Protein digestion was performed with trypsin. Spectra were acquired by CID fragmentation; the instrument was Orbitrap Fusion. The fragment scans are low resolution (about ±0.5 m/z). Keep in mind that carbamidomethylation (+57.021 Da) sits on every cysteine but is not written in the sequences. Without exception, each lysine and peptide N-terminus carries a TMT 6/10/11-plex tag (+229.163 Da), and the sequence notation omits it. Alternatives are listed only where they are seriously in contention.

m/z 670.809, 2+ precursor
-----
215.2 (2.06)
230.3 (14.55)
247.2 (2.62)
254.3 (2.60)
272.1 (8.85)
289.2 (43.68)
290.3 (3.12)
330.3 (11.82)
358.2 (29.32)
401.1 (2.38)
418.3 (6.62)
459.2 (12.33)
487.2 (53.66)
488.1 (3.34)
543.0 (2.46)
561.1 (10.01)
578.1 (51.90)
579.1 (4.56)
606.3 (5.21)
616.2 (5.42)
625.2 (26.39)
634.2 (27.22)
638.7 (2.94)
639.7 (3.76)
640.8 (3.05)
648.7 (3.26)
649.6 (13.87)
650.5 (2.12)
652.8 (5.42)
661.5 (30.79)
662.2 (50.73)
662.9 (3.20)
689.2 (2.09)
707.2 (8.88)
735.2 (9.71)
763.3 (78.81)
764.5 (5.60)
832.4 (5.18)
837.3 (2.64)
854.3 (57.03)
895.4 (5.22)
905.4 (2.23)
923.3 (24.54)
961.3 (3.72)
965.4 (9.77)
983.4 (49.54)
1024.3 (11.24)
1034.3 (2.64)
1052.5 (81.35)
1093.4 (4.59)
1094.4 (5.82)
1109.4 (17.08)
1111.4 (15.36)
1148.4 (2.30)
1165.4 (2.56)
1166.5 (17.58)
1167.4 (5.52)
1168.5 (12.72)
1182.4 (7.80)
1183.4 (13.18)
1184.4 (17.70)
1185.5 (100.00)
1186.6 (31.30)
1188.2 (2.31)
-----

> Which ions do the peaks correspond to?
272.1 y3-NH3, 289.2 y3, 330.3 a1, 358.2 b1, 401.1 y4-NH3, 418.3 y4, 459.2 a2, 487.2 b2, 488.1 b2 13C, 561.1 y5-NH3, 578.1 y5, 579.1 y5 13C, 606.3 a3, 616.2 b3-H2O, 634.2 b3, 662.2 precursor-H2O²⁺, 689.2 y6-H2O, 707.2 y6, 763.3 b4, 764.5 b4 13C, 837.3 y7-NH3, 854.3 y7, 895.4 a5, 905.4 b5-H2O, 923.3 b5, 965.4 y8-H2O, 983.4 y8, 1034.3 b6-H2O, 1052.5 b6, 1109.4 b7, 1148.4 b8-H2O, 1166.5 b8, 1167.4 b8 13C

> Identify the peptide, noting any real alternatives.
QEFECEGGR
Conf.: confident

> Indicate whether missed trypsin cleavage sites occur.
No missed cleavages.

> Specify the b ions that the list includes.
b1, b2, b3, b4, b5, b6, b7 and b8.